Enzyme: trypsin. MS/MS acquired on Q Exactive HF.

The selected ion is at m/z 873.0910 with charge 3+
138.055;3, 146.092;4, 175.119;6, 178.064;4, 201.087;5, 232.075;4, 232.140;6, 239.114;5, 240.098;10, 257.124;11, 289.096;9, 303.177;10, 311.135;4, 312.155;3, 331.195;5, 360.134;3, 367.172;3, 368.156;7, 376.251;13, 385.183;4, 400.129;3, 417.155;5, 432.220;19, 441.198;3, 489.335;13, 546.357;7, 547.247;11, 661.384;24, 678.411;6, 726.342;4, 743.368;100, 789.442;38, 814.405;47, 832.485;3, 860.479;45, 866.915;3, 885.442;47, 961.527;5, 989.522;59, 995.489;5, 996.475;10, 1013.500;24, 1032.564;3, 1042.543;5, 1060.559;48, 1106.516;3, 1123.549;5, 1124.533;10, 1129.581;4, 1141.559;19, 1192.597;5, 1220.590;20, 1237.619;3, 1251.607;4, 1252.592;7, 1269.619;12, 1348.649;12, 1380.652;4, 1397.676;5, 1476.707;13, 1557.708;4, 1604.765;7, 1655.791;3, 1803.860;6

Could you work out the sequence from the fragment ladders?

Precursor (3+) at m/z 873.0910: neutral mass 2616.251 Da.

y ions read from the C-terminal end; the starting point is water plus a proton (19.018):
y1 175.119: +156.101 = R
y2 232.140: +57.021 = G
y3 303.177: +71.037 = A
y4 432.220: +129.043 = E
y5 547.247: +115.027 = D
y7 743.368: +196.121 = perhaps P + V (order unknown)
y8 814.405: +71.037 = A
y9 885.442: +71.037 = A
y10 1013.500: +128.058 = Q
y11 1141.559: +128.059 = Q
y12 1269.619: +128.060 = Q
y13 1397.676: +128.057 = Q
y14 1557.708: +160.032 = C(+57.02)
From the last y ion up to MH+: 1059.55 = a gap of unknown composition

b series, reading in from the N-terminus, initial value a proton (1.007):
b1 376.251: +375.244 = A with the terminal +304.21
b2 489.335: +113.084 = L/I
b3 546.357: +57.022 = G
b4 661.384: +115.027 = D
b5 789.442: +128.058 = Q
b6 860.479: +71.037 = A
b7 989.522: +129.043 = E
b8 1060.559: +71.037 = A
b9 1220.590: +160.031 = C(+57.02)
b10 1348.649: +128.059 = Q
b11 1476.707: +128.058 = Q
b12 1604.765: +128.058 = Q
b14 1803.860: +199.095 = perhaps A + Q (order unknown)

Partial sequence: [TMTpro]-ALGDQAEAC[Carbamidomethyl]QQQQAA[196.121 Da]DEAGR. Any L could be I.

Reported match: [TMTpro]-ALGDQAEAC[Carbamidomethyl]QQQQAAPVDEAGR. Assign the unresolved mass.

PV accounts for the 196.121 gap (calc. 196.121).
Peptide mass: 2616.252 Da (calculated).

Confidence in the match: 0.99
Fragment annotation: 175.12 y1; 201.09 int AE; 232.08 int AC[Carbamidomethyl]; 232.14 y2; 257.12 int QQ; 289.10 int C[Carbamidomethyl]Q; 303.18 y3; 312.16 int PVD; 360.13 int AC[Carbamidomethyl]Q; 376.25 b1; 385.18 int QQQ; 417.16 int C[Carbamidomethyl]QQ; 432.22 y4; 441.20 int PVDE; 489.34 b2; 546.36 b3; 547.25 y5; 661.38 b4; 726.34 y7-NH3; 743.37 y7; 789.44 b5; 814.41 y8; 832.49 a6; 860.48 b6; 885.44 y9; 961.53 a7; 989.52 b7; 995.49 y10-H2O; 996.48 y10-NH3; 1013.50 y10; 1032.56 a8; 1042.54 b8-H2O; 1060.56 b8; 1123.55 y11-H2O; 1124.53 y11-NH3; 1141.56 y11; 1192.60 a9; 1220.59 b9; 1251.61 y12-H2O; 1252.59 y12-NH3; 1269.62 y12; 1348.65 b10; 1380.65 y13-NH3; 1397.68 y13; 1476.71 b11; 1557.71 y14; 1604.77 b12; 1803.86 b14